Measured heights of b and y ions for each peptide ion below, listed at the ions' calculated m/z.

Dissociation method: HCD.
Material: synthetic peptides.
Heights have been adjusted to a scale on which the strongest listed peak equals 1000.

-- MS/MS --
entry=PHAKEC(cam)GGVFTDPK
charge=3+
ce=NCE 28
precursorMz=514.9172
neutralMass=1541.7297
# m/e	relative abundance	Ion
147.113	49	y1
235.119	139	b2
244.166	1000	y2
282.150	3	b5++
304.158	2	y5++
306.156	10	b3
362.166	8	b6++
390.677	5	b7++
419.187	16	b8++
434.251	10	b4
460.240	13	y4
468.721	94	b9++
490.729	4	y9++
542.256	65	b10++
563.294	13	b5
592.779	30	b11++
607.309	35	y5
619.298	12	y11++
650.293	726	b12++
654.816	86	y12++
706.377	3	y6
723.346	54	y13++
763.398	10	y7
780.346	7	b7
820.420	14	y8
837.367	16	b8
936.436	34	b9
980.451	3	y9
1109.493	4	y10

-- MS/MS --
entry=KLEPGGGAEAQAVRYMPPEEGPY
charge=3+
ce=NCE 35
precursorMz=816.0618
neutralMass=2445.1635
# m/e	relative abundance	Ion
182.081	185	y1
242.186	105	b2
279.134	1000	y2
336.155	378	y3
371.229	298	b3
691.293	99	y6
764.399	163	b15++
788.346	547	y7
829.920	321	b16++
991.494	105	b19++
1056.015	62	b20++
1084.526	100	b21++

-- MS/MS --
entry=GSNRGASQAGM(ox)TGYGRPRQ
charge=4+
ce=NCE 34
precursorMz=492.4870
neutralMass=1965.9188
# m/e	relative abundance	Ion
145.061	103	b2
147.076	560	y1
259.104	54	b3
315.651	120	b7++
400.230	349	y3
415.199	196	b9++
415.205	196	b4
417.222	495	y7++
467.746	823	y8++
472.226	229	b5
541.264	442	y9++
543.263	652	b6
569.775	1000	y10++
570.281	645	y16+++
605.293	841	y11++
608.296	154	y17+++
630.295	295	b7
669.323	101	y12++
712.839	96	y13++
758.354	378	b8

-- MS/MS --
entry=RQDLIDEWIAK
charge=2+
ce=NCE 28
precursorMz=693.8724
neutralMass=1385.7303
# m/e	relative abundance	Ion
147.113	389	y1
218.150	901	y2
285.167	30	b2
331.234	235	y3
371.198	22	b6++
400.194	240	b3
435.719	55	b7++
513.278	62	b4
517.313	223	y4
528.759	229	b8++
585.301	82	b9++
620.820	36	b10++
626.362	162	b5
646.356	360	y5
741.389	666	b6
761.383	60	y6
870.432	941	b7
874.467	19	y7
987.551	125	y8
1056.511	1000	b8
1102.578	27	y9
1169.595	686	b9
1230.636	32	y10
1240.632	435	b10

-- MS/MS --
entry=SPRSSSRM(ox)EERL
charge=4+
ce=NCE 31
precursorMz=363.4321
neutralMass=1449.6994
# m/e	relative abundance	Ion
132.102	48	y1
171.100	31	b3++
214.616	44	b4++
288.203	132	y2
341.193	46	b3
417.246	203	y3
422.879	172	y10+++
428.225	684	b4
455.230	1000	y11+++
468.732	112	y7++
512.248	59	y8++
515.257	173	b5
546.288	181	y4
555.764	99	y9++
693.324	41	y5

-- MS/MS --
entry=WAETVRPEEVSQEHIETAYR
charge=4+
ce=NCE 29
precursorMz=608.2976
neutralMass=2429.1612
# m/e	relative abundance	Ion
175.119	18	y1
258.124	70	b2
445.230	72	y7++
510.267	46	y4
599.299	42	b10++
615.303	70	y15+++
617.297	23	y10++
639.310	141	y5
648.325	103	y16+++
666.831	17	y11++
682.008	289	y17+++
725.022	828	y18+++
731.352	18	y12++
748.701	1000	y19+++
752.394	127	y6
844.400	73	y14++
889.453	53	y7

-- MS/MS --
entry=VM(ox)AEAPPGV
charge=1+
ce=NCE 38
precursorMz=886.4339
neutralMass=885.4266
# m/e	relative abundance	Ion
118.086	2	y1
175.108	18	y2
247.111	107	b2
272.160	662	y3
318.148	83	b3
369.213	1000	y4
440.250	12	y5
447.191	27	b4
518.228	3	b5
615.281	2	b6

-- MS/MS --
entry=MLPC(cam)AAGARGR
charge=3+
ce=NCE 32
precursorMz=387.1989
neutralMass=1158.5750
# m/e	relative abundance	Ion
175.119	79	y1
232.140	56	y2
245.132	59	b2
294.172	18	y6++
329.691	149	y7++
409.706	653	y8++
458.233	1000	y9++
514.775	38	y10++
516.300	13	y5
587.337	37	y6
658.374	58	y7
818.405	44	y8

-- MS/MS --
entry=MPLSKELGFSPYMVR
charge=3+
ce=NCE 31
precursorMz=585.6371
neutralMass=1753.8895
# m/e	relative abundance	Ion
175.119	192	y1
229.101	41	b2
333.176	582	y5++
342.185	83	b3
376.692	162	y6++
405.228	175	y3
557.312	71	b5
568.291	259	y4
663.847	116	y11++
665.344	1000	y5
686.354	62	b6
707.363	193	y12++
752.376	314	y6
763.905	179	y13++
799.438	51	b7
812.432	462	y14++
856.460	46	b8
899.444	111	y7
956.466	328	y8
1003.528	62	b9
1069.550	155	y9
1198.593	128	y10

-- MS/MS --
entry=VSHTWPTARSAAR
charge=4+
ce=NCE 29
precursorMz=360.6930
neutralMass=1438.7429
# m/e	relative abundance	Ion
162.587	2	b3++
175.119	159	y1
187.108	13	b2
246.156	11	y2
277.159	115	y8+++
280.667	8	y5++
306.150	40	b5++
316.185	97	y6++
324.167	29	b3
366.709	351	y7++
404.225	46	y4
415.236	1000	y8++
418.555	78	y11+++
425.214	49	b4
440.719	4	b8++
447.565	148	y12+++
508.275	190	y9++
558.799	417	y10++
611.294	10	b5
829.464	4	y8

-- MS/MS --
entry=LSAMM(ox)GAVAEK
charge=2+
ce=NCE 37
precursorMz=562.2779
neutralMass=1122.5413
# m/e	relative abundance	Ion
147.113	412	y1
201.123	377	b2
272.160	211	b3
276.155	246	y2
347.193	770	y3
361.181	65	y7++
426.701	235	y8++
446.261	440	y4
517.298	151	y5
574.320	1000	y6
721.355	708	y7
852.395	301	y8
923.432	186	y9
1010.465	215	y10

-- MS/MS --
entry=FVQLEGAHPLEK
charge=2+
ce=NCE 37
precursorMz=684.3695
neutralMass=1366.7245
# m/e	relative abundance	Ion
147.113	105	y1
247.144	313	b2
276.155	207	y2
375.203	340	b3
376.208	37	y7++
389.239	124	y3
486.292	1000	y4
611.317	40	b11++
623.351	130	y5
751.410	349	y7
880.452	339	y8
993.536	277	y9
1121.595	95	y10